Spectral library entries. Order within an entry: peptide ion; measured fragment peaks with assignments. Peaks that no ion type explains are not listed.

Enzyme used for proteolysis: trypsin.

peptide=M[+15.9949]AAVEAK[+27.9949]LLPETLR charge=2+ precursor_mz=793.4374
102.0561 6 immonium E
175.1195 9 y1
191.0849 15 a2
215.1376 6 TL internal
219.0817 61 b2
229.1181 24 VE internal
262.1223 9 a3
290.1169 44 b3
357.1760 7 EAK[+27.9949] internal
598.3213 7 y5-NH3
615.3465 77 y5
711.4013 5 y6-NH3
728.4320 37 y6
745.3547 7 b7
841.5165 39 y7
858.4378 6 b8
997.5990 40 y8
1068.6426 62 y9
1179.6644 8 y10-H2O
1197.6858 100 y10
1296.7527 53 y11
1367.7916 23 y12
Estimated confidence: good